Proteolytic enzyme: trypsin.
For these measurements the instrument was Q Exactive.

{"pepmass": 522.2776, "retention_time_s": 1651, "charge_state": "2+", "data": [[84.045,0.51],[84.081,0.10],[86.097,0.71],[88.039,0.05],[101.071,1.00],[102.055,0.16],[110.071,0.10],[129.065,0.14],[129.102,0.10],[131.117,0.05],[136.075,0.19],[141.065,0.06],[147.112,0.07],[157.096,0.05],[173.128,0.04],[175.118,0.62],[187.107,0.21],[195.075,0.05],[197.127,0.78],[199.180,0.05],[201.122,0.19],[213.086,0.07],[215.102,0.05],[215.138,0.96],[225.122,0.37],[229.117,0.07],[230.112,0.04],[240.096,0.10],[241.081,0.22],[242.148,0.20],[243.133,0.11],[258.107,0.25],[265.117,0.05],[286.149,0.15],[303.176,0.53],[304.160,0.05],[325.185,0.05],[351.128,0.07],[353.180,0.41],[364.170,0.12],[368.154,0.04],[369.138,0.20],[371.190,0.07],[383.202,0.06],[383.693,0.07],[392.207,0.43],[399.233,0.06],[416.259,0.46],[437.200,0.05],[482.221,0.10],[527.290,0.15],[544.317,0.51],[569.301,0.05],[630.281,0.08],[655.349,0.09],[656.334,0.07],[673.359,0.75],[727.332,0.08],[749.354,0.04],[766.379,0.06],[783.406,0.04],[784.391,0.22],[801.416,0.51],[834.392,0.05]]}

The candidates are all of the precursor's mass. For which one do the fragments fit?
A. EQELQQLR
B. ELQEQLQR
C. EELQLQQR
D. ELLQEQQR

Pick B, ELQEQLQR. Compare the matched b and y ions: 4 for A, 8 for B, 3 for C and 4 for D.

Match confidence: almost certain, 99%
Assignments: imm. Q (101.071), a2 (215.138), y5 (673.359), imm. L/I (86.097), y1 (175.118), y2 (303.176), y6 (801.416), y4 (544.317), imm. E-18 (84.045), y3 (416.259), y6-18(2+) (392.207), b3-18 (353.180), b2-18 (225.122), int. QE (258.107), y6-17 (784.391), int. LQ (242.148), a1 (102.055), y2-17 (286.149), y4-17 (527.290), b2 (243.133), b4-18 (482.221), int. QE-18 (240.096), y5-18 (655.349), y5-17 (656.334), b3 (371.190), y3-17 (399.233), int. QE-28 (230.112), y6-18 (783.406)